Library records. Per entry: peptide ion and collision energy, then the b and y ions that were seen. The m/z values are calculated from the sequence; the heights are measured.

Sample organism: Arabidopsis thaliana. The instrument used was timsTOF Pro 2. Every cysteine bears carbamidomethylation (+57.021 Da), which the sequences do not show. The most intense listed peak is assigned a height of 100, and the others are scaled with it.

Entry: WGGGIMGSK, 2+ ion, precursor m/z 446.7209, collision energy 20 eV
422.21 42 y4
535.29 33 y5
592.31 26 y6
602.28 18 b6
649.33 43 y7
706.36 100 y8
746.33 46 b8

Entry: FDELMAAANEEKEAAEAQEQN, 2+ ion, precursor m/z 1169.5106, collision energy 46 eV
390.16 61 y3
518.22 55 y4
589.26 22 y5
707.31 100 b6
718.30 88 y6
778.34 63 b7
789.34 79 y7
849.38 79 b8
860.37 58 y8
1092.47 53 b10

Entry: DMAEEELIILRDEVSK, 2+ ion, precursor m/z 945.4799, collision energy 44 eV
462.26 100 y4
705.24 71 b6
733.38 34 y6
818.32 73 b7
846.47 40 y7
959.55 36 y8
1044.49 97 b9
1072.64 85 y9
1185.72 68 y10
1428.70 73 b12

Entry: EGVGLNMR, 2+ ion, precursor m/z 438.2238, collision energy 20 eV
306.16 70 y2
343.16 56 b4
420.20 100 y3
533.29 35 y4
590.31 100 y5
689.38 41 y6
746.40 54 y7

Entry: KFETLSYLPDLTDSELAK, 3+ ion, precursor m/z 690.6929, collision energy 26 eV
544.78 100 y10^2
547.31 48 y5
763.38 42 y7
869.44 65 b7
870.42 71 b15^2
876.47 15 y8
982.52 33 b8
991.49 30 y9
1088.55 43 y10
1194.60 24 b10

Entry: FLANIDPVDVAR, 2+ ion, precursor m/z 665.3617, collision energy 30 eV
261.16 92 b2
332.20 10 b3
656.37 64 y6
674.35 70 b6
771.40 56 y7
884.48 74 y8
998.53 100 y9
1069.56 62 y10
1084.57 100 b10